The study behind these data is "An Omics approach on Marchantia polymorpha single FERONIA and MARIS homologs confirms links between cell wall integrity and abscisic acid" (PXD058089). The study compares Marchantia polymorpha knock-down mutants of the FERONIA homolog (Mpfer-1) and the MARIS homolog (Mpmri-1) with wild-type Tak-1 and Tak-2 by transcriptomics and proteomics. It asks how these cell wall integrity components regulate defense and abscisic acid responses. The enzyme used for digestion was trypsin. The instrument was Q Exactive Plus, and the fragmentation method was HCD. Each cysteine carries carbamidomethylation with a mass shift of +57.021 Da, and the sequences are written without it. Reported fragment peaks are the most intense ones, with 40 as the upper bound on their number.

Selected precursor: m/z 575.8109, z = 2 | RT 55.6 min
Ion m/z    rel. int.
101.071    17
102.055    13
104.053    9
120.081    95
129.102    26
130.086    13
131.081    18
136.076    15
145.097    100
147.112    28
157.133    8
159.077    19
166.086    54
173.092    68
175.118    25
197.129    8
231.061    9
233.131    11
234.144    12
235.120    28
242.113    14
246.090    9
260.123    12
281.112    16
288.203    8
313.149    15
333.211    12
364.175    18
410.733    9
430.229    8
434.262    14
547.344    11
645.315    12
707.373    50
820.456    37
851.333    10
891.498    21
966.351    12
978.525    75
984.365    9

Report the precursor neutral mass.
1149.607 Da, calculated as (m/z − 1.00728) × 2.

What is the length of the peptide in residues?
It has 11 residues.

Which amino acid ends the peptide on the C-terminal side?
Residue: lysine (K).

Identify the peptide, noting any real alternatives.
TASALCLTSVK (high)

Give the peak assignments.
y1-H2O	129.102
y1-NH3	130.086
int(AS-CO)	131.081
a2	145.097
y1	147.112
int(AS)	159.077
b2	173.092
b3-H2O	242.113
b3	260.123
b4-H2O	313.149
y3	333.211
y7^2	410.733
y4	434.262
y5	547.344
y6	707.373
y7	820.456
y8	891.498
y9	978.525